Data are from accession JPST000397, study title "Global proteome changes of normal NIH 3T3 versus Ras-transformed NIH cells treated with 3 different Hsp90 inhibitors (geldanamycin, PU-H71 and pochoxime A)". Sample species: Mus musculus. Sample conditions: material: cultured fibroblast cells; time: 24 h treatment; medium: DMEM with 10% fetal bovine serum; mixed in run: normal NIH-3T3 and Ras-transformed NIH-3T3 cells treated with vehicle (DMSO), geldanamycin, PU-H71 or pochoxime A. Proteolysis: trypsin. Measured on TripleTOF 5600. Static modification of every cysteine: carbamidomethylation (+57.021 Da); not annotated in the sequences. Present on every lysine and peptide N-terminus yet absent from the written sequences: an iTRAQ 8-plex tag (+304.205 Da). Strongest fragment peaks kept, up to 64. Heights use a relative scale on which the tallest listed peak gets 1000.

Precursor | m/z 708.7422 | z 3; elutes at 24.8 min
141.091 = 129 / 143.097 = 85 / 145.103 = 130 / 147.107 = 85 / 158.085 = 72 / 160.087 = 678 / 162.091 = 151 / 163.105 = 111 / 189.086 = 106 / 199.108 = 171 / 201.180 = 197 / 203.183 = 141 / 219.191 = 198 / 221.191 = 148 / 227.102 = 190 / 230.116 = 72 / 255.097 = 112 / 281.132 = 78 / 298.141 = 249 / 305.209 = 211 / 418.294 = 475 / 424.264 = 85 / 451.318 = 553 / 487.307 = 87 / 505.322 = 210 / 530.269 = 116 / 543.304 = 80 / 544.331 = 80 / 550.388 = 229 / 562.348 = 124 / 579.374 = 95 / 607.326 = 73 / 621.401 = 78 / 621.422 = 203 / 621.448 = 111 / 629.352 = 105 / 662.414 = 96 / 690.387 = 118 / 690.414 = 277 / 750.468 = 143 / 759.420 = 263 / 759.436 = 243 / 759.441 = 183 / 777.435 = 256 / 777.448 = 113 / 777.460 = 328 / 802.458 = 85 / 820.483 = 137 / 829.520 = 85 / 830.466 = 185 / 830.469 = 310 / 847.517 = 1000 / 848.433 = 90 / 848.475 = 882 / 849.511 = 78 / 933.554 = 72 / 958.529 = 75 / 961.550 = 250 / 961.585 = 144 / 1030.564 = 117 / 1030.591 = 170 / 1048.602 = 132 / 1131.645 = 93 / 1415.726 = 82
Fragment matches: 847.517 = y5+; 848.475 = b6+; 451.318 = y1+; 418.294 = b1+; 690.414 = b4+; 777.435 = b5+; 961.550 = b7+; 298.141 = PEA internal; 759.436 = b5-H2O+; 550.388 = y2+; 505.322 = b2+; 621.422 = y3+; 227.102 = PE internal; 830.466 = b6-H2O+; 199.108 = PE-CO internal; 1030.591 = b8-H2O+; 750.468 = y4+; 820.483 = a6+; 1048.602 = b8+; 562.348 = b3+; 189.086 = ST internal; 662.414 = a4+; 1131.645 = b9-H2O+; 424.264 = y5++; 829.520 = y5-H2O+; 544.331 = b3-H2O+
Ranked matches: {"LSGQSAISTQPEAVK": 0.99}
Calculated mass: 2123.2048 Da | Backbone bonds with an ion: 13 of 14 | From protein: Microtubule-actin cross-linking factor 1, isoforms 1/2/3/4 (Macf1, Q9QXZ0) | Protein positions: 4670-4684 | Protein's organism: Mus musculus | Measured neutral mass: 2123.205 Da | Residues whose order the peaks leave open: T9-Q10